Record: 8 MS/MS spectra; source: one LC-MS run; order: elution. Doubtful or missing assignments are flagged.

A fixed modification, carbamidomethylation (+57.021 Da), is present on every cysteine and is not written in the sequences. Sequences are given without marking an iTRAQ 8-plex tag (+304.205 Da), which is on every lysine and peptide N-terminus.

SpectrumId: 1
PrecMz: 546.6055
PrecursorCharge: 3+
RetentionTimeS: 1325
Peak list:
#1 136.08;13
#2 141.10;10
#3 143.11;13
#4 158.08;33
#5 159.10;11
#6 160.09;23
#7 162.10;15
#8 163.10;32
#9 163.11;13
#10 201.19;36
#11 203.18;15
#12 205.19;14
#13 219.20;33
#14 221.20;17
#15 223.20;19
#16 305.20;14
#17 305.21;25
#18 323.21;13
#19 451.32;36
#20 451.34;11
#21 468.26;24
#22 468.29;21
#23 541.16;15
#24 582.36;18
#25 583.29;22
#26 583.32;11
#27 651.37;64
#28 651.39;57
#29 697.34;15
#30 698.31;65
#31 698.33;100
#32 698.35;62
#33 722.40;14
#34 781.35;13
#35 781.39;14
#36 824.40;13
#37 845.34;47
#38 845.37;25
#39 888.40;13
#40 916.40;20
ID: not identified

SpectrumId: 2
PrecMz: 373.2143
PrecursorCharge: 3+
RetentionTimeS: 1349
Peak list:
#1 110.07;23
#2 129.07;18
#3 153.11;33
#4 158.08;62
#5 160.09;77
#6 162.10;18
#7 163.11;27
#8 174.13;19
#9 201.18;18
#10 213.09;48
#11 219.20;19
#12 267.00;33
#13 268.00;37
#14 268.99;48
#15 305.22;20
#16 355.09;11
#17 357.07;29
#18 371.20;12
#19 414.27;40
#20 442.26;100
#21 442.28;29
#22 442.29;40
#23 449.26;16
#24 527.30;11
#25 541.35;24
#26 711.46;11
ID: unknown

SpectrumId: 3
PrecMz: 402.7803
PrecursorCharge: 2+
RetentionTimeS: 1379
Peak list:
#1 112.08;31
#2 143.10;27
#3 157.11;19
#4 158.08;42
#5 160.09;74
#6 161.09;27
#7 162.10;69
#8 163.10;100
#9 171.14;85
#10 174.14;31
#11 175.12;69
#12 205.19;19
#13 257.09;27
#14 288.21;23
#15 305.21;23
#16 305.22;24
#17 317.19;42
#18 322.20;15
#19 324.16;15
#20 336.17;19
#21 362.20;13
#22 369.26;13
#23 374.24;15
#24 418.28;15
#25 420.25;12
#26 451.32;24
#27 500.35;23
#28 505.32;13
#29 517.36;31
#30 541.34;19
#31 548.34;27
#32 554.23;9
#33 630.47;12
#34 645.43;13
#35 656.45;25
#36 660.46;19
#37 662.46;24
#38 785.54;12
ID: unidentified

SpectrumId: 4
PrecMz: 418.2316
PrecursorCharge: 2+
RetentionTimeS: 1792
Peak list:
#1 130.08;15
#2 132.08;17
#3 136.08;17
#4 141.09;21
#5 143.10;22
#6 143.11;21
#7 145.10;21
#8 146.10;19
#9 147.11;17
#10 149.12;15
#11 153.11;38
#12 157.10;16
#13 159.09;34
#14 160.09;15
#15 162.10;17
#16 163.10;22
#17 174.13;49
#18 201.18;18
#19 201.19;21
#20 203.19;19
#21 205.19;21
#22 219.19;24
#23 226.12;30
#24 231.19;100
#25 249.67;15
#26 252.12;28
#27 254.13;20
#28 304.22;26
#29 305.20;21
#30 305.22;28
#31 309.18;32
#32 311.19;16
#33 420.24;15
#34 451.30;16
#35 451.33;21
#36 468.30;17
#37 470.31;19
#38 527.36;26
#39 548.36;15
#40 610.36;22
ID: no peptide assigned

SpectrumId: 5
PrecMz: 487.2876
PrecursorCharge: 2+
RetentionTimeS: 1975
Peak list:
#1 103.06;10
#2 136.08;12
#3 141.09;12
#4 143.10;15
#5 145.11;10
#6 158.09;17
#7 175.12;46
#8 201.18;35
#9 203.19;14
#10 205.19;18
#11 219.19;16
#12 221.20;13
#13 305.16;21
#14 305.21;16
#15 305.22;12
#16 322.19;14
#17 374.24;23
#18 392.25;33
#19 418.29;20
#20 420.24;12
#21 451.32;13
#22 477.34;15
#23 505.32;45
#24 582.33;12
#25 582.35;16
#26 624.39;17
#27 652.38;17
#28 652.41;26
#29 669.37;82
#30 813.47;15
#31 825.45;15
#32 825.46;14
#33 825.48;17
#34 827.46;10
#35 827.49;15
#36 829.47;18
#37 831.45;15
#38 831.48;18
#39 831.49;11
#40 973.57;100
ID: not identified

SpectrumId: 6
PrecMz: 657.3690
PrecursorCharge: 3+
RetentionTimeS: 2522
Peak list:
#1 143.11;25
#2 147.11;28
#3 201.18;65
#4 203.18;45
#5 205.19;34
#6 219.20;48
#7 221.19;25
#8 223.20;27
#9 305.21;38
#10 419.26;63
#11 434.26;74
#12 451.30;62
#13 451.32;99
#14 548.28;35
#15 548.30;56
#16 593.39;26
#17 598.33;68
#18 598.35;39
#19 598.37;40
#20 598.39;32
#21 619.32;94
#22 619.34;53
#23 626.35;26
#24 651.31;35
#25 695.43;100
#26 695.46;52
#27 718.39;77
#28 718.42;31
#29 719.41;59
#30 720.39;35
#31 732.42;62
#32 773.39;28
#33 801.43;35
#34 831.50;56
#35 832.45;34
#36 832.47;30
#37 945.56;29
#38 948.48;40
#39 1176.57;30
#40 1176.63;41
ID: ENALSELDVPFK
Match confidence: good, 95%
Also possible: none in contention
Modifications: only the fixed ones
Monoisotopic mass: 1969.0982 Da
Precursor error: -6.6 ppm
Assignments:
305.21  cleaved tag
434.26  b1
451.32  y1
548.30  b2
598.39  y2
619.34  b3
695.43  y3
732.42  b4
801.43  b5-18
948.48  b6

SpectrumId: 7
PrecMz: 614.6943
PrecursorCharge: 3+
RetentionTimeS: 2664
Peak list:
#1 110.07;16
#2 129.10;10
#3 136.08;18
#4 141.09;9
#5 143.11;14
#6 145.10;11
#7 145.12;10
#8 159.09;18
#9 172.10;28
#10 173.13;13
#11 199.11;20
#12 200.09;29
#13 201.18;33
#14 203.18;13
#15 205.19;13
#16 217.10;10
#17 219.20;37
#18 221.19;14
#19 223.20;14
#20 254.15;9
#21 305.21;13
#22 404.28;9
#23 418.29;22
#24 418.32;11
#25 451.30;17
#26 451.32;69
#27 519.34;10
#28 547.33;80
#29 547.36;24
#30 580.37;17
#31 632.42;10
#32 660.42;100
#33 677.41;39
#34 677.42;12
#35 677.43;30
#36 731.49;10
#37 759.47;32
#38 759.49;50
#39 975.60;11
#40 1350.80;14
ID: IELVFSATPEK
Match confidence: good, 90%
Also possible: none in contention
Modifications: only the fixed ones
Monoisotopic mass: 1841.0760 Da
Precursor error: -8.1 ppm
Assignments:
305.21  cleaved tag
418.29  b1
451.32  y1
519.34  a2
547.33  b2
580.37  y2
632.42  a3
660.42  b3
677.42  y3
759.49  b4

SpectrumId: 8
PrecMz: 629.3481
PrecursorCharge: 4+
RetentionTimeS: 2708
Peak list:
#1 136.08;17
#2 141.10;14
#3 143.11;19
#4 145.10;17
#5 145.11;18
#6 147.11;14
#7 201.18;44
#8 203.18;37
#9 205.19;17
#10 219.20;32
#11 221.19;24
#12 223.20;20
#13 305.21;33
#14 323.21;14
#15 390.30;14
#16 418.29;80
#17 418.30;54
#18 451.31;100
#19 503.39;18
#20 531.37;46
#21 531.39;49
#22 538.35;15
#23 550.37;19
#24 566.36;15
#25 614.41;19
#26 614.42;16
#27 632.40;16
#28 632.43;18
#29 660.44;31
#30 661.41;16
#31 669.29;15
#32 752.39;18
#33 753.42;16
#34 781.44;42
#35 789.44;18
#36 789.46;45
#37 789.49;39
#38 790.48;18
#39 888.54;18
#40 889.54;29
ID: unknown

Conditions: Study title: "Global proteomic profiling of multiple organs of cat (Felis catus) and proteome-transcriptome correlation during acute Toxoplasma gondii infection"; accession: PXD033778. Species: Felis catus. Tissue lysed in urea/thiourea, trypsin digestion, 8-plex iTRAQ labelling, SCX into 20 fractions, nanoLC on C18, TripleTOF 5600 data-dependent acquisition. The sample: time: 7 days post-infection. The enzyme used for digestion was trypsin. Data acquired on TripleTOF 5600.